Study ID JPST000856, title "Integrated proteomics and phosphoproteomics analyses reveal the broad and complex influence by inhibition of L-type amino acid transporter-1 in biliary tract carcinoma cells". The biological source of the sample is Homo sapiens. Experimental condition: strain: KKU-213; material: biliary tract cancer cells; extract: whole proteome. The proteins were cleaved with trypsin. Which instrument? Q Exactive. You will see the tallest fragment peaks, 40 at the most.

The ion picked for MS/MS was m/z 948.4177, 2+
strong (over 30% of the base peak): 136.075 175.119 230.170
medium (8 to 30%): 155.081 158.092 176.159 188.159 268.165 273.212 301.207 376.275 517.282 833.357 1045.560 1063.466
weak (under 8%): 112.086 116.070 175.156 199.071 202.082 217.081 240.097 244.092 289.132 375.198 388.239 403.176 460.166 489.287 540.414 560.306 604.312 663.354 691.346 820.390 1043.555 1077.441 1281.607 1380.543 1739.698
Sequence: (+229.16)-ASESSEQDYYSNMR
Chance of being right: 0.99
Mods: a TMT 6/10/11-plex tag on the N-terminus | Chemical formula: C75[13C]4H119N20[15N]O31S | Calculated mass: 1894.8206 Da | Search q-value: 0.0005 | Observed mass: 1894.821 Da | Stretches of unproven order: Q7-D8, Y9-M13
Identified fragments:
y1	175.119
y6	833.357
b1	301.207
b2	388.239
b3	517.282
b4	604.312
b5	691.346
b6	820.390
b8	1063.466
y1-NH3	158.092
y2-NH3	289.132
y3-NH3	403.176
a1	273.212
a3	489.287
a5	663.354
SE-H2O internal	199.071
SN internal	202.082
SE internal	217.081
QD internal	244.092
SEQD internal	460.166
R-NH3 immonium	112.086
Y immonium	136.075
intact tag	230.170